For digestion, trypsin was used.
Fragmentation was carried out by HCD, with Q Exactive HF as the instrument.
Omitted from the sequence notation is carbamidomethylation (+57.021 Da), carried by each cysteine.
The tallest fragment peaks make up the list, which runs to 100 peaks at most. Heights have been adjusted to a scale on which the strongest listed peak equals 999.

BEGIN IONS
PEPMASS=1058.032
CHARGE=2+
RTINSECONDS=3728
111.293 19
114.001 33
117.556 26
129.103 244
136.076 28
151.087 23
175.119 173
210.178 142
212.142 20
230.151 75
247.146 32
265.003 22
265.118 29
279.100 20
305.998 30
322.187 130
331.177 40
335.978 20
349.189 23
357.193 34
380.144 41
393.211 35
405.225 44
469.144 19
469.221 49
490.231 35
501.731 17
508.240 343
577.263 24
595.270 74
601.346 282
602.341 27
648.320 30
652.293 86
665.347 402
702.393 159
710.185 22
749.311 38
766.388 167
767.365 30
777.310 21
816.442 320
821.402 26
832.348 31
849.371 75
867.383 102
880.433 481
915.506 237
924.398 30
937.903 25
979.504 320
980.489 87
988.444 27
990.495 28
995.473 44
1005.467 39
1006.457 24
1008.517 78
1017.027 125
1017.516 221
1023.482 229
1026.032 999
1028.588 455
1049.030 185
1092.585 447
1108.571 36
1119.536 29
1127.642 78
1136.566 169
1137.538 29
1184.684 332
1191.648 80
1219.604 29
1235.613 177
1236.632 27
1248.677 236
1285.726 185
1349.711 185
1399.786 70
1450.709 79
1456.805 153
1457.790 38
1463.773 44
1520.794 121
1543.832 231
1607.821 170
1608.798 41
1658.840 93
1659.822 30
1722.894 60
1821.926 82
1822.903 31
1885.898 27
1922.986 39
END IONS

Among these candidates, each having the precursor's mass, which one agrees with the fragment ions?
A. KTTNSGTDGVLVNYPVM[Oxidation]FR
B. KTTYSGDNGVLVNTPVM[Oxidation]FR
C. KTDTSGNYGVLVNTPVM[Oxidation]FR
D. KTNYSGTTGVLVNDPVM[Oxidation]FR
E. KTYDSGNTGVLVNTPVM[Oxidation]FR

KTYDSGNTGVLVNTPVM[Oxidation]FR, candidate E. Ion types: b and y; matched: 7 for A, 18 for B, 18 for C, 8 for D and 26 for E.

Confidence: 99%
Labelled peaks: immonium Y (136.076) | y1 (175.119) | b2-H2O (212.142) | b2 (230.151) | int TY (265.118) | int YD (279.100) | y2 (322.187) | int TYD (380.144) | b3 (393.211) | y3-CH4SO (405.225) | y3 (469.221) | b4-H2O (490.231) | b4 (508.240) | b5-H2O (577.263) | b5 (595.270) | y5-CH4SO (601.346) | y5-NH3 (648.320) | b6 (652.293) | y5 (665.347) | y6-CH4SO (702.393) | b7-NH3 (749.311) | y6 (766.388) | b8-H2O (849.371) | b8 (867.383) | y7 (880.433) | y8-CH4SO (915.506) | b9 (924.398) | y8 (979.504) | a10 (995.473) | b10-H2O (1005.467) | b10-NH3 (1006.457) | b10 (1023.482) | parent-CH4SO^2 (1026.032) | y9-CH4SO (1028.588) | parent-H2O^2 (1049.030) | y9 (1092.585) | b11-NH3 (1119.536) | b11 (1136.566) | y11-CH4SO (1184.684) | y10 (1191.648) | b12 (1235.613) | y11 (1248.677) | y12-CH4SO (1285.726) | y12 (1349.711) | b14 (1450.709) | y13 (1463.773) | y14 (1520.794) | y15 (1607.821) | y16-CH4SO (1658.840) | y17 (1885.898)